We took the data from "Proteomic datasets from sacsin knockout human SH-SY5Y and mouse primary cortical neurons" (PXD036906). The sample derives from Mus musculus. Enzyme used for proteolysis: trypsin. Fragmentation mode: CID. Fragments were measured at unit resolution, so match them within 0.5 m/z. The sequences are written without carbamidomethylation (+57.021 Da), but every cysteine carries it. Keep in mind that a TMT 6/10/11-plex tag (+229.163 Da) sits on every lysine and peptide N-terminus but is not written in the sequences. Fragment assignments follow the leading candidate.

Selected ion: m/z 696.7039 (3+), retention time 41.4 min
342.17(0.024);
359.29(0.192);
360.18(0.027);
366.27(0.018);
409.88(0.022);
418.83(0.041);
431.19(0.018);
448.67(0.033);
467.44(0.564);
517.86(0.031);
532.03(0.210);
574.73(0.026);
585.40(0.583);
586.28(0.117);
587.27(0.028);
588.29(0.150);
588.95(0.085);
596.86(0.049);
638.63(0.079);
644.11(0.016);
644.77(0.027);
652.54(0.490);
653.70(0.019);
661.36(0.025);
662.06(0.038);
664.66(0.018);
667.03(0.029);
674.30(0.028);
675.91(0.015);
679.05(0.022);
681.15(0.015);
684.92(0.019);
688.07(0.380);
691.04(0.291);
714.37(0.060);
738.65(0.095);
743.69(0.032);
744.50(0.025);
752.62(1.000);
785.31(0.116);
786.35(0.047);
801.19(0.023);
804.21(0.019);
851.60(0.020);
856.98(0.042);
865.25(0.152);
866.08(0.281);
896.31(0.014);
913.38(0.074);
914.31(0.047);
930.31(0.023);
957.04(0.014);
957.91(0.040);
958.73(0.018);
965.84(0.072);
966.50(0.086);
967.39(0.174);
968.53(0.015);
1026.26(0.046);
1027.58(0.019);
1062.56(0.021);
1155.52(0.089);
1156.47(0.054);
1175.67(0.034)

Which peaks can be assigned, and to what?
359.29 y3
585.40 y5
785.31 y7
913.38 y8
1155.52 y10
409.88 b4++
467.44 b5++
1062.56 b6
532.03 b6++
1175.67 b7
588.29 b7++
652.54 b8++
688.07 b9++
752.62 b10++
865.25 b12++
342.17 y3-NH3
691.04 precursor-H2O+++
360.18 y3 M+1
586.28 y5 M+1
786.35 y7 M+1
914.31 y8 M+1
1156.47 y10 M+1

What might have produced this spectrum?
KGSSDELQAEPEPSR 99%